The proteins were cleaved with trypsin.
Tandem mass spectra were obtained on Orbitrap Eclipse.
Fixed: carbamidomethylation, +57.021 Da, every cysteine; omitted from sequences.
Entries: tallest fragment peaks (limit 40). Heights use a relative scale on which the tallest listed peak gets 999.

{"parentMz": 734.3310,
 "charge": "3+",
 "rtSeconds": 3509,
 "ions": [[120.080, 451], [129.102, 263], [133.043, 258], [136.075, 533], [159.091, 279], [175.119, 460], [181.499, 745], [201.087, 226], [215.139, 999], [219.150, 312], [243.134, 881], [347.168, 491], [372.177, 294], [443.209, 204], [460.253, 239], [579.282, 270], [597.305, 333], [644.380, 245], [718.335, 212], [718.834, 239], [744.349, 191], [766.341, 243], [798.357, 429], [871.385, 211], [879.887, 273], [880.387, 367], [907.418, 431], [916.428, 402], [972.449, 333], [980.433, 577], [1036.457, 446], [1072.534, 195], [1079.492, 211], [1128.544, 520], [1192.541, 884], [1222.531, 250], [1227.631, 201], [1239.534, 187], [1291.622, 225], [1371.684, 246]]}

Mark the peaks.
m/z 175.119: y1 +R
m/z 347.168: y3 +GD
m/z 460.253: y4 +I
m/z 597.305: y5 +H
m/z 744.349: y6 +M[Oxidation]
m/z 907.418: y7 +Y
m/z 1036.457: y8 +E
m/z 1192.541: y10 +GV
m/z 1291.622: y11 +V
m/z 718.335: y13++ +GS
m/z 798.357: y14++ +C
m/z 879.887: y15++ +Y
m/z 243.134: b2 +LE
m/z 372.177: b3 +E
m/z 443.209: b4 +A
m/z 972.449: y8-CH4SO
m/z 1128.544: y10-CH4SO
m/z 871.385: y15-NH3++
m/z 215.139: a2
m/z 201.087: internal EA
m/z 133.043: immonium C(cam)
m/z 136.075: immonium Y
m/z 718.834: y13++ 13C
m/z 880.387: y15++ 13C

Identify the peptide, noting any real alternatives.
LEEAYCGSVGVEYM[Oxidation]HIGDR, 0.90

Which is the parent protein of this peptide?
2-oxoglutarate dehydrogenase, mitochondrial (TGME49_244200, S8F732), residues 279 to 297.

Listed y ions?
y1, y3, y4, y5, y6, y7, y8, y10, y11, y13, y14 and y15.

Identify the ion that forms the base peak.
The annotation at m/z 215.139 is a2, which stands for the first 2 residues (LE), charge 1+, minus CO.